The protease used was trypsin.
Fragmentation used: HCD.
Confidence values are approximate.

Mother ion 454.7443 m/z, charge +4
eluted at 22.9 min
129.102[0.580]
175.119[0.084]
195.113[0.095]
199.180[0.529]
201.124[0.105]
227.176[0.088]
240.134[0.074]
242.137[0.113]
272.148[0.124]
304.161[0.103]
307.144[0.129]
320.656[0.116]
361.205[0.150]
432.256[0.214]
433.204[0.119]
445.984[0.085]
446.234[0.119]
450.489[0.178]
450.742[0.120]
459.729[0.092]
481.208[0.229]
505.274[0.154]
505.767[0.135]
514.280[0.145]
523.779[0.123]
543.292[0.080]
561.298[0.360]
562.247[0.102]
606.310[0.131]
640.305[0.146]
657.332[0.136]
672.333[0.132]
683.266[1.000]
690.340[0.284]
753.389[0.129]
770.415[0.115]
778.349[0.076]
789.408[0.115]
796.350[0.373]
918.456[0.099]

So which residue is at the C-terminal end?
K, lysine.

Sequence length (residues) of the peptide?
14 residues.

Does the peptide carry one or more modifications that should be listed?
No modifications to list.

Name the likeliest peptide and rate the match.
KRNEELKEVEEERK
Est. probability: 0.99

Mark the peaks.
y1-H2O	129.102
y4-H2O 2+	272.148
b5-NH3 2+	320.656
y3	432.256
p-NH3 4+	450.489
p-NH3 4+ M+1	450.742
y7 2+	459.729
b8-H2O 2+	505.274
b8-NH3 2+	505.767
b8 2+	514.280
y8 2+	523.779
y4-H2O	543.292
y4	561.298
b5-NH3	640.305
b5	657.332
y5-H2O	672.333
y5	690.340
b6-NH3	753.389
b6	770.415
y6	789.408
y7	918.456